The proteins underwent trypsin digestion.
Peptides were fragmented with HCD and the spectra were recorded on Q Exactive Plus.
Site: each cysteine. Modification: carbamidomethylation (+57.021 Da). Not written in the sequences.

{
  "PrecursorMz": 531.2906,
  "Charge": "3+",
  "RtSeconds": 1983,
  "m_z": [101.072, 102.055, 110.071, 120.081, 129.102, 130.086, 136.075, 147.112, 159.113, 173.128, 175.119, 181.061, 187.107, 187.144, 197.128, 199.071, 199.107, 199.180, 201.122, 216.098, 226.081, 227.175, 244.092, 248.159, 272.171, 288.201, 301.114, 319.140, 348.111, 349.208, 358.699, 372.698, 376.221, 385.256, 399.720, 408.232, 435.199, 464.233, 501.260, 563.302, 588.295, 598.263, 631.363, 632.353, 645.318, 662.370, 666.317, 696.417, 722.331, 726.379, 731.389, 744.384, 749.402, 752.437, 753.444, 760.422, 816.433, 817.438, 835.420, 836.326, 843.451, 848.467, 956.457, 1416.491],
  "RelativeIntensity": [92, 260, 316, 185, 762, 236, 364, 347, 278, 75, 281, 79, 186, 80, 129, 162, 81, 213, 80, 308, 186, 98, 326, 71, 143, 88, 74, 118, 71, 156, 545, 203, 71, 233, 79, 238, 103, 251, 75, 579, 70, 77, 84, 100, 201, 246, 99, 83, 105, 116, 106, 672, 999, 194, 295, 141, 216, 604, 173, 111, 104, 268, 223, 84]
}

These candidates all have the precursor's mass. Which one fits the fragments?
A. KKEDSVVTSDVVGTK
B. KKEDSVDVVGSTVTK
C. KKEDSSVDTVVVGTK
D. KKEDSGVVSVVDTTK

Selected: D, KKEDSGVVSVVDTTK. A count of matched b and y ions gives 5 for A, 5 for B, 5 for C and 15 for D.

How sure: 0.99
Matched peaks: y(7) = 749.402; b(2) 2+ = 129.102; b(7) = 744.384; y(5) = 563.302; y(1) = 147.112; int(VS-CO) = 159.113; y(8) = 848.467; imm E = 102.055; y(4) = 464.233; y(6) = 662.370; y(1)-NH3 = 130.086; b(7) 2+ = 372.698; b(6) = 645.318; int(VS) = 187.107; y(3) = 349.208; b(7)-H2O = 726.379; y(7)-H2O = 731.389; b(8) = 843.451; b(4) = 501.260; y(2) = 248.159; b(5) = 588.295